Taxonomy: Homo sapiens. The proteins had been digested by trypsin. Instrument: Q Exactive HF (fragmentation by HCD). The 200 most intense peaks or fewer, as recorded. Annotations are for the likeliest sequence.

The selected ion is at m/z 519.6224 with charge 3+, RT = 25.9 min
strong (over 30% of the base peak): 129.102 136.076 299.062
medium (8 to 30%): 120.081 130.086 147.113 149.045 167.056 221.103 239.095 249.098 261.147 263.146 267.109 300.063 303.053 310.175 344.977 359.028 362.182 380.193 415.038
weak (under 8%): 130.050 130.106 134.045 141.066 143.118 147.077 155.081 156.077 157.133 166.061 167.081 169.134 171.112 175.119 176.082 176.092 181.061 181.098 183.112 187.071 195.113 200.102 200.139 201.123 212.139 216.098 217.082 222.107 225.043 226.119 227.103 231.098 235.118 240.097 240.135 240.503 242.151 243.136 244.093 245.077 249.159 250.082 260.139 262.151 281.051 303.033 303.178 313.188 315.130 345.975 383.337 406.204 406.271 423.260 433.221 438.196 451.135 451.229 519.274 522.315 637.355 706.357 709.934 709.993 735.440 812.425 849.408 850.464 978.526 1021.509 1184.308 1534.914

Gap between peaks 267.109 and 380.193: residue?
Between the peaks lies a gap of 113.084, matching leucine or isoleucine (L/I), for which the residue mass is 113.084.

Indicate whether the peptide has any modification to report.
None.

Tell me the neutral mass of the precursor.
By the relation M = (m/z − 1.00728) × 3, M is 1555.845 Da.

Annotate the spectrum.
y1-H2O at 129.102; y1-NH3 at 130.086; y1-H2O M+1 at 130.106; Imm-Y at 136.076; y2-NH3 2+ at 147.077; y1 at 147.113; b4 2+ at 226.119; b2-H2O at 249.098; b2 at 267.109; y2 at 310.175; int AQI at 313.188; int QDA at 315.130; b3-H2O at 362.182; b3 at 380.193; y3 at 423.260; b4-H2O at 433.221; b4 at 451.229; y6 at 735.440; y7 at 850.464; y8 at 978.526; b9 at 1021.509

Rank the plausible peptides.
* EHLAKQDAQILYK (99%)

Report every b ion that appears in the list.
b2, b3, b4 and b9.

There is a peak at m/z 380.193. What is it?
The peak at m/z 380.193 is b3: the first 3 residues (EHL), charge 1+.

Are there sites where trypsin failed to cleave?
Yes; the enzyme missed 1, after K5.